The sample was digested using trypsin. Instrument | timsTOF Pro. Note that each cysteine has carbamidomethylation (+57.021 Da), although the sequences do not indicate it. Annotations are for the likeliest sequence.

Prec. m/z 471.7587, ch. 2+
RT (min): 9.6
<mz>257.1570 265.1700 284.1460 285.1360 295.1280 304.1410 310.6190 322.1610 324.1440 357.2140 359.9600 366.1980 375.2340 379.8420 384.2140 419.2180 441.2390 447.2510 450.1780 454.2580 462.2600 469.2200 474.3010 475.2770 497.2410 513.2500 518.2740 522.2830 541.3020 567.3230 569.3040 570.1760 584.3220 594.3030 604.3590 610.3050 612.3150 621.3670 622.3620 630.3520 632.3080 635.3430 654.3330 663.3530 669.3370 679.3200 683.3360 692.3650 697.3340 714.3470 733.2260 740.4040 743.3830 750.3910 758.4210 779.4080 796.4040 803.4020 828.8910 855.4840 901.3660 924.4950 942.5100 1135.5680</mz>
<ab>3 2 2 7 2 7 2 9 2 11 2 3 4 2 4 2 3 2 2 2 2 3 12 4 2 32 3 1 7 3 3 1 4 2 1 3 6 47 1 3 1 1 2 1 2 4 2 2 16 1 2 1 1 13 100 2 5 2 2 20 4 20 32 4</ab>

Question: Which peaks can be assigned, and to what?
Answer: y4 at 474.30; y5 at 621.37; y6 at 758.42; y7 at 855.48; b4 at 469.22; b6 at 697.33; b7 at 796.40; y3-H2O at 357.21; y6-H2O at 740.40; b3-H2O at 304.14; b6-H2O at 679.32; a6 at 669.34; precursor at 942.51; internal HF at 285.14; internal HFVE at 513.25; internal PHFVE at 610.31

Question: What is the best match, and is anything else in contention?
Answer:
1. SPHFVEVK | near certain, 99%

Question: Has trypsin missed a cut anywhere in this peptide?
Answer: It has none.

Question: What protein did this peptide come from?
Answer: Hexose transporter 1 (AM587_10009841, A0A0W8DXG2), residues 491 to 498 (shared; other genes: 4).

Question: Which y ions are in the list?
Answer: y4, y5, y6 and y7.